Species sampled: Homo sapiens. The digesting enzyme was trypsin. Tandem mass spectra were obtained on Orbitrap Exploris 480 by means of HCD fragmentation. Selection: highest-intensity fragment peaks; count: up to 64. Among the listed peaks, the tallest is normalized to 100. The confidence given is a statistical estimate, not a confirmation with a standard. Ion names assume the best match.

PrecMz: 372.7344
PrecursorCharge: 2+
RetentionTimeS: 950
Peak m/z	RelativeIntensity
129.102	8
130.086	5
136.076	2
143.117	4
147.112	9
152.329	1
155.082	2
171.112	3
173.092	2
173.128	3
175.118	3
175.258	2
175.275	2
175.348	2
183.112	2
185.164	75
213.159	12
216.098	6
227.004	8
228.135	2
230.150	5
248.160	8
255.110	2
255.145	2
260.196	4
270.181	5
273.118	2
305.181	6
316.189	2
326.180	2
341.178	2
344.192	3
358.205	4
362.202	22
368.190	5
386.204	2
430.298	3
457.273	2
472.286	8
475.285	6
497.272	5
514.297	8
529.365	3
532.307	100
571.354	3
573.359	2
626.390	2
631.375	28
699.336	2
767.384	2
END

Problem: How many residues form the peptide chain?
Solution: Length: 8 residues.

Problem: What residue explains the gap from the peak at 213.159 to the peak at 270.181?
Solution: The spacing comes out at 57.022. That corresponds to glycine (G), residue mass 57.021.

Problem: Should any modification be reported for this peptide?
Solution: No modification to report.

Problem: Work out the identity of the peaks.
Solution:
m/z 532.307: y6
m/z 185.164: a2
m/z 631.375: y7
m/z 362.202: y4
m/z 213.159: b2
m/z 147.112: y1
m/z 129.102: y1-H2O
m/z 248.160: y2
m/z 514.297: y6-H2O
m/z 305.181: y3
m/z 216.098: internal-GGT
m/z 475.285: y5
m/z 270.181: b3
m/z 230.150: y2-H2O
m/z 130.086: y1-NH3
m/z 143.117: internal-GL-CO
m/z 344.192: y4-H2O
m/z 171.112: internal-GL
m/z 457.273: y5-H2O
m/z 228.135: internal-GLG
m/z 173.092: y4-NH3 2+
m/z 316.189: y7 2+

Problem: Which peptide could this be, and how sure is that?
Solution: LVGLGGTK
Certainty: 0.99

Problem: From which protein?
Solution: Keratin, type II cytoskeletal 2 epidermal (KRT2, P35908), residues 63 to 70.